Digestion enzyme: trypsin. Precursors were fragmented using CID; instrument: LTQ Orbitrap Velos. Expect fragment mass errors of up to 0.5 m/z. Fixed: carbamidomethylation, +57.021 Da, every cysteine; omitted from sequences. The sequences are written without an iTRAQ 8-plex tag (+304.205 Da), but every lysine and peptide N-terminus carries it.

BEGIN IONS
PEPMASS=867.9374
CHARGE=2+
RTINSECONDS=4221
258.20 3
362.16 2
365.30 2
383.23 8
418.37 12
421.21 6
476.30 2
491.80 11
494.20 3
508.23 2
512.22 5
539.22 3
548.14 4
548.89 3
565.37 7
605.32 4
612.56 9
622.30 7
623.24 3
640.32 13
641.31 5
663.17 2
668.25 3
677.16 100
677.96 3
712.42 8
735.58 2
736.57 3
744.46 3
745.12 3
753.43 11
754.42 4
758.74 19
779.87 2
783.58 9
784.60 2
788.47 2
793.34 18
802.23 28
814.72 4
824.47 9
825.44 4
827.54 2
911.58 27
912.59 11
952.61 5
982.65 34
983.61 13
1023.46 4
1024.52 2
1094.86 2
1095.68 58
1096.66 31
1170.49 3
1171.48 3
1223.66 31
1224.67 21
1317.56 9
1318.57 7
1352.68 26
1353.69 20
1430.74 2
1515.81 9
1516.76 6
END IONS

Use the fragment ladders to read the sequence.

Charge 2+ and m/z 867.9374 put the neutral mass of the precursor at 1733.860 Da.

y series, read from the C-terminus, starting from water plus a proton (19.018):
y ion 383.23: +364.21 = a gap (residues unknown)
y ion 512.22: +128.99 = E
y ion 640.32: +128.10 = Q
y ion 753.43: +113.11 = L/I
y ion 824.47: +71.04 = A
y ion 952.61: +128.14 = Q
y ion 1023.46: +70.85 = A
y ion 1170.49: +147.03 = tentatively F, or M(+15.99)
y ion 1317.56: +147.07 = F
Gap between the last y ion and the whole peptide (MH+): 417.31 = L/I with the terminal +304.21

Take a proton (1.007) as the start and read the b series from the N-terminus:
b1 418.37: +417.36 = L/I with the terminal +304.21
b2 565.37: +147.00 = F
b3 712.42: +147.05 = tentatively F, or M(+15.99)
b4 783.58: +71.16 = A
b5 911.58: +128.00 = Q
b6 982.65: +71.07 = A
b7 1095.68: +113.03 = L/I
b8 1223.66: +127.98 = Q
b9 1352.68: +129.02 = E
b10 1515.81: +163.13 = Y
End of the b ladder to MH+ - H2O: 201.05 = a gap that fits N + S (order open)

Result: LF<gap 147.05>AQALQEY<gap 201.05>, incomplete where a mass is shown. L is written for L/I.

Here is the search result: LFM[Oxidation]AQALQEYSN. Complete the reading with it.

147.05: M[Oxidation], 147.035 by calculation
201.05: SN, 201.075 by calculation
Whole peptide: calculated 1733.860 Da, measured 1733.860.

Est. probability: 99%
Marked peaks: 365.30 = y3-H2O | 383.23 = y3 | 418.37 = b1 | 494.20 = y4-H2O | 512.22 = y4 | 565.37 = b2 | 622.30 = y5-H2O | 640.32 = y5 | 641.31 = y5 iso1 | 712.42 = b3 | 753.43 = y6 | 754.42 = y6 iso1 | 783.58 = b4 | 784.60 = b4 iso1 | 824.47 = y7 | 825.44 = y7 iso1 | 911.58 = b5 | 912.59 = b5 iso1 | 952.61 = y8 | 982.65 = b6 | 983.61 = b6 iso1 | 1023.46 = y9 | 1024.52 = y9 iso1 | 1095.68 = b7 | 1096.66 = b7 iso1 | 1170.49 = y10 | 1171.48 = y10 iso1 | 1223.66 = b8 | 1224.67 = b8 iso1 | 1317.56 = y11 | 1318.57 = y11 iso1 | 1352.68 = b9 | 1353.69 = b9 iso1 | 1515.81 = b10 | 1516.76 = b10 iso1